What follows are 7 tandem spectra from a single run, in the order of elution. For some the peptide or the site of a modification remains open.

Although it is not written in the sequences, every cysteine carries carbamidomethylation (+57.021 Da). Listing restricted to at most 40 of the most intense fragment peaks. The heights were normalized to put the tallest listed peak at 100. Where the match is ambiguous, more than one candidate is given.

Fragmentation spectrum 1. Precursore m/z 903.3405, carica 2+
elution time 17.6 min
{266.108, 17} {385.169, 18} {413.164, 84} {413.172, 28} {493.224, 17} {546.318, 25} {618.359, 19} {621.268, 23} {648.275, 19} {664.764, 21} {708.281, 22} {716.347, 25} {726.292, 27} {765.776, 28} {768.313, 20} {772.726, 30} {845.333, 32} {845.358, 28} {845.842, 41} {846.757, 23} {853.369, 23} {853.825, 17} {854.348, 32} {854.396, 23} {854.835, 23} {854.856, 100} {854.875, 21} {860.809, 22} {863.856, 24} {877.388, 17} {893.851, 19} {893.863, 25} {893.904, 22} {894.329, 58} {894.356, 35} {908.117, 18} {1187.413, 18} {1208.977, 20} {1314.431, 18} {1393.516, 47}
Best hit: PGEEPSEY[Phospho]TDEEDTK (confidence 60%); else PGEEPSEYT[Phospho]DEEDTK (confidence 15%); else none of these (confidence 25%)
The fragments leave the site open.
Fragment assignments, taking the likeliest candidate: b3-H2O 266.108; a4 385.169; b4 413.164; y5 621.268; b7-H2O 708.281; b7 726.292; p-H3PO4++ 854.348; p-H2O++ 894.329; b11 1314.431

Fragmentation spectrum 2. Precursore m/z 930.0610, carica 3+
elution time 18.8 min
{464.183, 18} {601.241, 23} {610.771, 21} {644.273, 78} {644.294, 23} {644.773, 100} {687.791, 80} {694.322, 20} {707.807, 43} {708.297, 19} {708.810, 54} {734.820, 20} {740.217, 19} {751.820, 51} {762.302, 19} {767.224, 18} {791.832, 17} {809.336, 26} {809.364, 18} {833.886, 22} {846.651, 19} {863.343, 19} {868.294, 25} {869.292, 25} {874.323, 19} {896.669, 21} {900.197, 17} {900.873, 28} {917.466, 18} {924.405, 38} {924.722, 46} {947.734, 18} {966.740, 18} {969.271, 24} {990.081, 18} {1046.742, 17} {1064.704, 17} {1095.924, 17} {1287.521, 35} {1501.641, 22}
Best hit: QSHQGQQQSYNQSPY[Phospho]SNYGPPQGK (confidence 40%); else QSHQGQQQSYNQSPYSNY[Phospho]GPPQGK (confidence 20%); else none of these (confidence 40%)
The fragments leave the site open.
Fragment assignments, taking the likeliest candidate: b4-NH3 464.183; y11++ 644.273; y11++ iso1 644.773; y12++ 687.791; b12++ 707.807; y13++ 751.820; b13 1501.641

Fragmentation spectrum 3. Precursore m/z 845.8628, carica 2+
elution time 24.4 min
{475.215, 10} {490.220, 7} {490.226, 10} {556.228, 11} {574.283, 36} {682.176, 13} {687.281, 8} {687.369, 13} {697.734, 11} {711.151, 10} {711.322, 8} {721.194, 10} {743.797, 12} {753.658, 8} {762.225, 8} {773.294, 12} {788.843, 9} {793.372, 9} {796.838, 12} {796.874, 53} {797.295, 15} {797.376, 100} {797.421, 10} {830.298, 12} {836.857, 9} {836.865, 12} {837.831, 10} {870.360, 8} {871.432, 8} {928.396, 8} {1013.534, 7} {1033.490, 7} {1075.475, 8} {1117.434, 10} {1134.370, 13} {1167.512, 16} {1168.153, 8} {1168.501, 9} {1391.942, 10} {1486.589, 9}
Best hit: KYS[Phospho]EVDDSLPSGGEK (confidence 40%); else KYSEVDDS[Phospho]LPSGGEK (confidence 10%); else KY[Phospho]SEVDDSLPSGGEK (confidence 5%); else none of these (confidence 45%)
The fragments leave the site open.
Fragment assignments, taking the likeliest candidate: b4-H3PO4 490.226; y6 574.283; b5 687.281; y7 687.369; y14-NH3++ 773.294; p-H3PO4++ 796.874; p-H3PO4++ iso1 797.376; p-H2O++ 836.857; y9-H2O 871.432; b9 1117.434

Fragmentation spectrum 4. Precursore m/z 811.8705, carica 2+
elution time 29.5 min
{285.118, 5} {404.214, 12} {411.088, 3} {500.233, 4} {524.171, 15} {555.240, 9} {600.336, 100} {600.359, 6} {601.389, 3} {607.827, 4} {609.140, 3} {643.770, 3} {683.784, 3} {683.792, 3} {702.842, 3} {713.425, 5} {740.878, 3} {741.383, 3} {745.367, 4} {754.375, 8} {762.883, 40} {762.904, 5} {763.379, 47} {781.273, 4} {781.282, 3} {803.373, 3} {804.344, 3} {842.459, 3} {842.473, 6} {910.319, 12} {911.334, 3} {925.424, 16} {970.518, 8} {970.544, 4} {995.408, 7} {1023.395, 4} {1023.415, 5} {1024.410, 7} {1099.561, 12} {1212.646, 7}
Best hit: NS[Phospho]EIEQEIPVEQK (confidence 99%)
Mods: phosphorylation on S2; Monoisotopic mass: 1621.7236 Da; Mass error: +1.7 ppm; Intensity explained: 77%; Cleavages seen: 7 of 12
Fragment assignments: y3 404.214; b3 411.088; internal-EIEQ 500.233; b4 524.171; b5-H3PO4 555.240; y5 600.336; y6 713.425; p-H3PO4++ 762.883; p-H3PO4++ iso1 763.379; b6 781.273; y7 842.459; b7 910.319; b8-H3PO4 925.424; y8 970.518; a8 995.408; b8 1023.395; y9 1099.561; y10 1212.646

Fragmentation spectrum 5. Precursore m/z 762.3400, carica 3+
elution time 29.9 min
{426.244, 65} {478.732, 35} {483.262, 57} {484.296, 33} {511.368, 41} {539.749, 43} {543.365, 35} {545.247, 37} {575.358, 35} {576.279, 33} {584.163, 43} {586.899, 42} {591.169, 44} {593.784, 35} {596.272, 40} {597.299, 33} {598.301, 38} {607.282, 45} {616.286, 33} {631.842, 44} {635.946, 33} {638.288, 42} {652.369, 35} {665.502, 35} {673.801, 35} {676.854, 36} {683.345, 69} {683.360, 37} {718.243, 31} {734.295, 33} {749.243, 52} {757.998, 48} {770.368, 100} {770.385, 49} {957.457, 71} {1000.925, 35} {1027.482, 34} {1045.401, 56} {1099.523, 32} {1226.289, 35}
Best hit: AAAAPGASPS[Phospho]PGGDAAWSEAGPGPR (confidence 80%); else AAAAPGAS[Phospho]PSPGGDAAWSEAGPGPR (confidence 10%)
The fragments leave the site open.
Fragment assignments, taking the likeliest candidate: y4 426.244; y9++ 478.732; y5 483.262; b8 597.299; y12++ 607.282; y7 683.345; y8 770.385; y21++ 1000.925; y10 1027.482

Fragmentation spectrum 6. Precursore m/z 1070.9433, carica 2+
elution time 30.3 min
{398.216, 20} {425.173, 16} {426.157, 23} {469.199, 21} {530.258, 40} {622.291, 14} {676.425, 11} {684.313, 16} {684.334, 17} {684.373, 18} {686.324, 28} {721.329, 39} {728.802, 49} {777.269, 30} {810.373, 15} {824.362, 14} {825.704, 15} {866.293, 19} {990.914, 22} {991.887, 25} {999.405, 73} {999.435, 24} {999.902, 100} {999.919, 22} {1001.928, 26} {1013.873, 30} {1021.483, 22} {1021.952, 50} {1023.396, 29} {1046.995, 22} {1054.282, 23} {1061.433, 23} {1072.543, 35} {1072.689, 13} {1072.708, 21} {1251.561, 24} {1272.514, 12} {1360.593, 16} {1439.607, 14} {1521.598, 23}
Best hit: AAPWGSNPSPSAES[Phospho]TQAMDR isolated at M+1 (confidence 50%); else AAPWGSNPSPS[Phospho]AESTQAMDR isolated at M+1 (confidence 5%); else none of these (confidence 45%)
The fragments leave the site open.
Fragment assignments, taking the likeliest candidate: b7 684.313; y6 721.329; y13++ 728.802; y18++ 999.405; y18++ iso1 999.902; p-H2O++ 1061.433; y11 1272.514

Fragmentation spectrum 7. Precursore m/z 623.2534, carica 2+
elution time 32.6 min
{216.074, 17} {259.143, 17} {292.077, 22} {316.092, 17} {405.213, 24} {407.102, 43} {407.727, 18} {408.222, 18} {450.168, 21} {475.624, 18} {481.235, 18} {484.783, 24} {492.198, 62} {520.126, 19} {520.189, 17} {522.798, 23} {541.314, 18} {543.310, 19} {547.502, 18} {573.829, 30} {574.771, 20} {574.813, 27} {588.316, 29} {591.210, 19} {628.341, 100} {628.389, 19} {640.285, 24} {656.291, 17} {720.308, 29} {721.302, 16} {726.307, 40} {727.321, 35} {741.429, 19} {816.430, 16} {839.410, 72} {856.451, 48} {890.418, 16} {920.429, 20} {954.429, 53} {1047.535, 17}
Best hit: CMDISLS[Phospho]PSR (confidence 70%); else CMDISLSPS[Phospho]R (confidence 25%)
The fragments leave the site open.
Fragment assignments, taking the likeliest candidate: b2 292.077; b3 407.102; a4 492.198; b4 520.189; y5-H3PO4 541.314; y6-H3PO4 628.341; b6 720.308; y6 726.307; y7-H3PO4 741.429; y7 839.410; y8-H3PO4 856.451; y8 954.429

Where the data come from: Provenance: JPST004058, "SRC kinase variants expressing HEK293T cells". Sampled organism(s): Homo sapiens. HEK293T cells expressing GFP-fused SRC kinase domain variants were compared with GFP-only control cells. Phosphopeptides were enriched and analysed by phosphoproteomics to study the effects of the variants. Conditions of this sample: strain: HEK293T; material: cell lysate; extract: TiO2 phosphopeptide enrichment. Digestion protease: trypsin.